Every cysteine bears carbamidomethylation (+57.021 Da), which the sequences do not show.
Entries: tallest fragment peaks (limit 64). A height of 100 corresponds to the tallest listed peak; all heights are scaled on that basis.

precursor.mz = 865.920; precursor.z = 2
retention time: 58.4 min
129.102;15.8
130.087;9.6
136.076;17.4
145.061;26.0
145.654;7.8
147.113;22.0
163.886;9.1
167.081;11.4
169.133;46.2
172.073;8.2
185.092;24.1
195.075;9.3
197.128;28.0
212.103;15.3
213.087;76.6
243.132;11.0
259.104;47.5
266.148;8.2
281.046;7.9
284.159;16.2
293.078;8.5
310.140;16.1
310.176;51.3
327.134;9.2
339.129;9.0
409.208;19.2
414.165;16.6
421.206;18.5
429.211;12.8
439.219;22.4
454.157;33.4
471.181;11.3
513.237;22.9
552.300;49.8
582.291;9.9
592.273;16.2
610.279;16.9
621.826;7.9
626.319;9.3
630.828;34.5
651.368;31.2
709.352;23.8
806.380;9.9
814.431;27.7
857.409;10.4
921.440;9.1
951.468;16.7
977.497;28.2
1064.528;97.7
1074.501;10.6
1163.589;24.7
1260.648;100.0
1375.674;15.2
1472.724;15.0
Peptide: SGNPDPVSYYVIEYK [99%]
Elemental formula: C80H115N17O26
Theoretical neutral mass: 1729.8199 Da
Intensity explained: 87%
Cleavages seen: 13 of 14
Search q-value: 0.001
Precursor neutral mass: 1729.825 Da
Cleavage: one end was not made by the enzyme
Order taken from the database: S1-G2
Fragment annotation: {"y1": 147.113, "y2": 310.176, "y3": 439.219, "y4": 552.300, "y5": 651.368, "y6": 814.431, "y7": 977.497, "y8": 1064.528, "y9": 1163.589, "y10": 1260.648, "y10^2": 630.828, "y11": 1375.674, "y12": 1472.724, "b2": 145.061, "b3": 259.104, "b5": 471.181, "y1-H2O": 129.102, "y1-NH3": 130.087, "y3-H2O": 421.206, "y10-H2O^2": 621.826, "b4-NH3": 339.129, "b5-NH3": 454.157, "p-NH3^2": 857.409, "PV-CO internal": 169.133, "GN internal": 172.073, "PD-CO internal": 185.092, "PV internal": 197.128, "NP internal": 212.103, "PD internal": 213.087, "IE internal": 243.132, "PVS-H2O internal": 266.148, "PVS internal": 284.159, "PDP internal": 310.140, "YY internal": 327.134, "PDPV internal": 409.208, "SYY internal": 414.165, "VSYY internal": 513.237, "PVSYYV internal": 709.352, "imm. Y": 136.076}

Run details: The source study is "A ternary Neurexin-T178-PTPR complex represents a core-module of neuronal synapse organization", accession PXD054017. Species in the dataset: Mus musculus and Rattus norvegicus. Digestion protease: trypsin.